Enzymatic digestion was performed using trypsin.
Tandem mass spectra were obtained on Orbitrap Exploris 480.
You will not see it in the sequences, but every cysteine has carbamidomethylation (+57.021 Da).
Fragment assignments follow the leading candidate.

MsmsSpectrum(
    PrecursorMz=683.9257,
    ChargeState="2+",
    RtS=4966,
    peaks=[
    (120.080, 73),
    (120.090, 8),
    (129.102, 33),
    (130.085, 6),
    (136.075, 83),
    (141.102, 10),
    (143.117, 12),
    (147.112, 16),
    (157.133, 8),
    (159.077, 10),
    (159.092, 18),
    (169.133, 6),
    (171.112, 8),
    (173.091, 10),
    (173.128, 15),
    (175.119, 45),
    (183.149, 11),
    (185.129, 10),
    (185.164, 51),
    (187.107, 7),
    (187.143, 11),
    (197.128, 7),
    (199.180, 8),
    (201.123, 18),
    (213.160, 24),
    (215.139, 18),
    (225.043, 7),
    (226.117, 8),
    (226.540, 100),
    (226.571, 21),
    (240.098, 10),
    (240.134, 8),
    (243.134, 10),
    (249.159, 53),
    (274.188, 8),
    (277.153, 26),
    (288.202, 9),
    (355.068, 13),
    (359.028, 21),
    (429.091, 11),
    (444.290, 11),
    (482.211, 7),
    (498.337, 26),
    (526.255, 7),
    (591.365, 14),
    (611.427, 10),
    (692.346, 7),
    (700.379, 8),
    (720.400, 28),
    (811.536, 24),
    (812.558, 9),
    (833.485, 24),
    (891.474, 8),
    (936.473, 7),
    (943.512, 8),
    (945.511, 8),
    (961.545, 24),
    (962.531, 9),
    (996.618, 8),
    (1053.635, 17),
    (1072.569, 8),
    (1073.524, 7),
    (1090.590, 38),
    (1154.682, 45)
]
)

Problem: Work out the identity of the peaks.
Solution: y1 (175.119); y2 (288.202); y4 (498.337); y5 (611.427); y7 (811.536); y9 (996.618); y10 (1053.635); y11 (1154.682); b2 (213.160); a2 (185.164)

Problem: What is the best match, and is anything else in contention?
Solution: VITGGQSLLPLLR
Confidence: very high

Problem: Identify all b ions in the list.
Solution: b2.

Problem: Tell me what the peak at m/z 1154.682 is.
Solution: At m/z 1154.682: y11, corresponding to the last 11 residues (TGGQSLLPLLR), charge 1+.

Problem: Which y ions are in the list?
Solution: y1, y2, y4, y5, y7, y9, y10 and y11.

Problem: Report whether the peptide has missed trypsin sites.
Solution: There are none.